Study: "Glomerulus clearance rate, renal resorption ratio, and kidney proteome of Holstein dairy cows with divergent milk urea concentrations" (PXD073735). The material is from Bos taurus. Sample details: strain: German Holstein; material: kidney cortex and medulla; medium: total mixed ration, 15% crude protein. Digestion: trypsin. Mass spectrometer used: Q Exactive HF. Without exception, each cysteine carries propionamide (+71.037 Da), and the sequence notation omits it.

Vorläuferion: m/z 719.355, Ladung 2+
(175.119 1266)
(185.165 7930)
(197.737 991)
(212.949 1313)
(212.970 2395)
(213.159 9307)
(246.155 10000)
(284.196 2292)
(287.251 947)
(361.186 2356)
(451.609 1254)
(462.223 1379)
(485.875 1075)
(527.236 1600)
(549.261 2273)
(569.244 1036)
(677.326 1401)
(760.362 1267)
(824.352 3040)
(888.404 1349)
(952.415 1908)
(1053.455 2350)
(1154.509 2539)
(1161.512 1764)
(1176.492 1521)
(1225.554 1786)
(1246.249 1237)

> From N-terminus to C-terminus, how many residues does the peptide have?
13 amino acid residues.

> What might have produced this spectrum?
VLATTQM[Oxidation]QSTDAR
How sure: 0.99

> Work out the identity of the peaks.
175.119  y1
185.165  a2
213.159  b2
246.155  y2
284.196  b3
361.186  y3
462.223  y4
527.236  y9²⁺
549.261  y5
569.244  y10-NH3²⁺
677.326  y6
760.362  y7-CH4SO
824.352  y7
952.415  y8
1053.455  y9
1154.509  y10
1225.554  y11

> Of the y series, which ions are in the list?
y1, y2, y3, y4, y5, y6, y7, y8, y9, y10 and y11.

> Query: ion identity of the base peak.
That's y2 at m/z 246.155, in other words the last 2 residues (AR), charge 1+.